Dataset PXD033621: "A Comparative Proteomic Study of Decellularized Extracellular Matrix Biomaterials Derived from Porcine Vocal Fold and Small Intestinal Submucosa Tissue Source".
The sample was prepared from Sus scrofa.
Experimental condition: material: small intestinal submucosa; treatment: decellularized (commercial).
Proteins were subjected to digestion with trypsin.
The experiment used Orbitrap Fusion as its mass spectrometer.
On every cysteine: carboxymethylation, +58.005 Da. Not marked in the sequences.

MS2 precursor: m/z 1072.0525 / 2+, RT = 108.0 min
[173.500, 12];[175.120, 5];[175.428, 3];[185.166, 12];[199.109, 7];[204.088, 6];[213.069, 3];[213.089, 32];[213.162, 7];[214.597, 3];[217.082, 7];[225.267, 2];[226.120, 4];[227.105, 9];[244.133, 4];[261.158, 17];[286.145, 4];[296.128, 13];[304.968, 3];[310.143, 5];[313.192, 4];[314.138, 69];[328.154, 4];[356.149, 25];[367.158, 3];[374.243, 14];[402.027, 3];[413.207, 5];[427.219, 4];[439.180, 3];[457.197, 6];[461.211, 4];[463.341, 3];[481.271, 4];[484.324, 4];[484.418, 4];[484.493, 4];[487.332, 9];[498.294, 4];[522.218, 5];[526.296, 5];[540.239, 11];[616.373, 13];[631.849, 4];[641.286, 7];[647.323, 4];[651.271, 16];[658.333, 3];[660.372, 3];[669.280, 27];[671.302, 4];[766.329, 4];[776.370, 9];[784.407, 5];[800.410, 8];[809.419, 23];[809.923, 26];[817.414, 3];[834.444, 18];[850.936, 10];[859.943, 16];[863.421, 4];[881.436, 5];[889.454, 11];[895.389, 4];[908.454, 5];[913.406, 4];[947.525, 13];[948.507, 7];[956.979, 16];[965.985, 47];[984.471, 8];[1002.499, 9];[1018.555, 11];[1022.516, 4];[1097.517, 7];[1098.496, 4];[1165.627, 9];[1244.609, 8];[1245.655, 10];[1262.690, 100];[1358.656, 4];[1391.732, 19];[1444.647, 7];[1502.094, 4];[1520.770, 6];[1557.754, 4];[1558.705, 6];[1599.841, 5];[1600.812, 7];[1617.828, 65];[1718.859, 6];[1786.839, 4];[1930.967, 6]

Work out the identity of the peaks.
a2: 185.17
internal TP: 199.11
internal PD: 213.09
b2: 213.16
internal DT: 217.08
internal PE: 227.11
y2-NH3: 244.13
y2: 261.16
internal PDT-H2O: 296.13
internal TPE-H2O: 310.14
internal PDT: 314.14
internal TPE: 328.15
internal PEE: 356.15
y3: 374.24
internal LPDT: 427.22
internal TPEE: 457.20
internal LW[Dioxidation]E: 461.21
y4: 487.33
a5: 498.29
b5: 526.30
y5: 616.37
y10++: 631.85
internal PFALW[Dioxidation]: 647.32
internal PDTPEE: 669.28
internal PFALW[Dioxidation]E: 776.37
y13-H2O++: 800.41
y13++: 809.42
y13++ iso1: 809.92
y6-NH3: 817.41
y6: 834.44
y14-H2O++: 850.94
y14++: 859.94
b8-H2O: 863.42
b8: 881.44
y15-H2O++: 908.45
y7: 947.53
y16-H2O++: 956.98
y16++: 965.99
y9: 1165.63
y10-NH3: 1245.66
y10: 1262.69
y11: 1391.73
y12: 1520.77
y13-NH3: 1600.81
y13: 1617.83
y16: 1930.97

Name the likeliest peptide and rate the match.
1) VLPDTPEEPFALW[Dioxidation]EILNK (prob. 0.90)

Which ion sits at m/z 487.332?
m/z 487.332, ion y4, the last 4 residues (ILNK), charge 1+.

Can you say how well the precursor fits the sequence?
Using the theoretical m/z of 1072.0515, one obtains an error of +0.9 ppm.

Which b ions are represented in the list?
b2, b5 and b8.